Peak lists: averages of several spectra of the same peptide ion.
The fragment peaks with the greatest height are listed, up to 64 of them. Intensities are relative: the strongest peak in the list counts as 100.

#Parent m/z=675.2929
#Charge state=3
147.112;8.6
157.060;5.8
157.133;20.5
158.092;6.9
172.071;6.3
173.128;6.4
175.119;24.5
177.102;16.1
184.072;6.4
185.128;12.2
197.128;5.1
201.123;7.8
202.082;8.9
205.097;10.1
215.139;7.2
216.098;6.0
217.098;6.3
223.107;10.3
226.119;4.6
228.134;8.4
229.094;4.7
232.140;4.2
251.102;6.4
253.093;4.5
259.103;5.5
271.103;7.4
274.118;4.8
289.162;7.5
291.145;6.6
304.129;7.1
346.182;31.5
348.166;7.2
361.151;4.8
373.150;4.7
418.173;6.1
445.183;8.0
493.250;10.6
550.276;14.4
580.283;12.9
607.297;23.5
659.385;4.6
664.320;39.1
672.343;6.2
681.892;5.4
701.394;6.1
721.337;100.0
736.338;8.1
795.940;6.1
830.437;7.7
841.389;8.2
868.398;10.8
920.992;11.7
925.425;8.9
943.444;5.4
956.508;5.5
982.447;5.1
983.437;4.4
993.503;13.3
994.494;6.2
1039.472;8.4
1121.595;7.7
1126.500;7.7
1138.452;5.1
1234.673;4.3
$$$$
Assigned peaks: y1+ = 175.12, y2+ = 232.14, y3+ = 289.16, y4+ = 346.18, y5+ = 493.25, y6+ = 550.28, y7+ = 607.30, y8+ = 664.32, y9+ = 721.34, y10+ = 868.40, y11+ = 925.43, y12+ = 982.45, y13+ = 1039.47, y14+ = 1126.50, b3+ = 202.08, y1-NH3+ = 158.09, b3-H2O+ = 184.07, b4-H2O+ = 271.10, b5-H2O+ = 418.17, b15-H2O+ = 1138.45, int(GGG) = 172.07, int(FG-CO) = 177.10, int(FG) = 205.10, int(GGGG) = 229.09, int(GGGS) = 259.10, y12+ M+1 = 983.44
Top candidate: GGSSFGGGSGFSGGGFGGGGFGGGR
P(correct): 0.99
Other contenders: n/a
Theoretical neutral mass: 2022.8569 Da | Explained intensity: 58% | Cleavages seen: 15 of 24 | Organism: Homo sapiens | Order taken from the database: G1-S3, S4-F11

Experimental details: The sample was sourced from Homo sapiens. Fragmented by HCD.